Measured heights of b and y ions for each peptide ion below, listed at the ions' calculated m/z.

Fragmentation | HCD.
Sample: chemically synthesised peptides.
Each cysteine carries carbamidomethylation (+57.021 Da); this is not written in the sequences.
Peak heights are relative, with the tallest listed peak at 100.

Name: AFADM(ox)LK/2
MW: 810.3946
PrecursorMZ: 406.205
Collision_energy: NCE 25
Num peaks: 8
147.113 1 y1
219.113 19 b2
260.197 2 y2
370.686 12 y6++
407.232 5 y3
522.259 15 y4
593.296 100 y5
740.365 11 y6

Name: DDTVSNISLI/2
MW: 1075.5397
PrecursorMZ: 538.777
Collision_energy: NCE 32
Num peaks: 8
132.102 100 y1
231.061 24 b2
245.186 60 y2
332.109 30 b3
431.177 14 b4
632.252 9 b6
745.336 17 b7
832.368 9 b8

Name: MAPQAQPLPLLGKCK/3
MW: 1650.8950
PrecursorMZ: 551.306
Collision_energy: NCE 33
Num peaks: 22
147.113 2 y1
203.085 15 b2
303.176 3 y5++
307.143 12 y2
408.244 35 y7++
428.196 2 b4
435.238 4 y3
492.260 29 y4
499.233 3 b5
513.312 8 y9++
605.344 27 y5
612.860 3 y11++
627.292 13 b6
676.890 3 y12++
718.428 11 y6
724.345 2 b7
725.416 20 y13++
760.935 2 y14++
815.481 100 y7
928.565 2 y8
1025.618 25 y9
1224.713 6 y11

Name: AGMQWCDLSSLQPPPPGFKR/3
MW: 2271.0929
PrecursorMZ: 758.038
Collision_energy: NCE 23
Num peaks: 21
175.119 3 y1
260.106 10 b3
351.208 5 y6++
388.165 12 b4
399.735 6 y7++
448.261 100 y8++
574.244 7 b5
655.864 3 y12++
701.409 5 y6
712.406 5 y13++
769.920 8 y14++
798.462 17 y7
849.935 27 y15++
895.515 64 y8
942.975 60 y16++
962.386 3 b8
1007.004 18 y17++
1023.573 3 y9
1072.524 3 y18++
1136.450 3 b10
1377.593 13 b12

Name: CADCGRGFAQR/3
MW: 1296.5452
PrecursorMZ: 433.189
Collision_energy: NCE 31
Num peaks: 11
175.119 10 y1
232.075 6 b2
303.178 3 y2
347.102 4 b3
367.706 2 y6++
374.215 6 y3
396.217 23 y7++
476.233 69 y8++
533.746 100 y9++
569.265 71 y10++
578.305 8 y5

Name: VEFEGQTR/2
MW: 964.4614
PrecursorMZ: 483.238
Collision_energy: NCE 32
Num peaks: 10
175.119 5 y1
229.118 32 b2
276.167 3 y2
369.182 2 y6++
376.187 2 b3
404.225 2 y3
461.247 42 y4
590.289 32 y5
737.358 100 y6
866.400 27 y7

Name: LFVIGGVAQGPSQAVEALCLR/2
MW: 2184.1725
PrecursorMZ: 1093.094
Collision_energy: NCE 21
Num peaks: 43
175.119 17 y1
261.160 11 b2
288.203 12 y2
360.228 34 b3
448.234 55 y3
473.312 15 b4
530.334 11 b5
561.318 22 y4
587.355 15 b6
632.355 24 y5
686.424 62 b7
714.867 2 y13++
750.385 4 y14++
757.461 43 b8
761.397 36 y6
799.920 2 y15++
828.430 8 y16++
856.941 34 y17++
860.466 13 y7
885.519 71 b9
913.483 39 y18++
931.503 19 y8
942.541 38 b10
963.017 14 y19++
1036.552 2 y20++
1059.562 6 y9
1126.625 3 b12
1146.594 2 y10
1243.646 50 y11
1254.684 7 b13
1300.668 100 y12
1325.721 6 b14
1424.790 13 b15
1428.726 39 y13
1499.763 57 y14
1553.832 8 b16
1598.832 4 y15
1624.869 6 b17
1655.853 9 y16
1712.875 20 y17
1737.953 10 b18
1825.959 3 y18
1897.984 2 b19

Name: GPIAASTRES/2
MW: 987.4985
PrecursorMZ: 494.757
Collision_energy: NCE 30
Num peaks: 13
106.050 1 y1
155.081 56 b2
268.166 23 b3
339.203 14 b4
391.194 2 y3
410.240 4 b5
466.246 5 y9++
492.241 6 y4
579.273 35 y5
650.310 66 y6
721.348 100 y7
754.421 1 b8
834.432 23 y8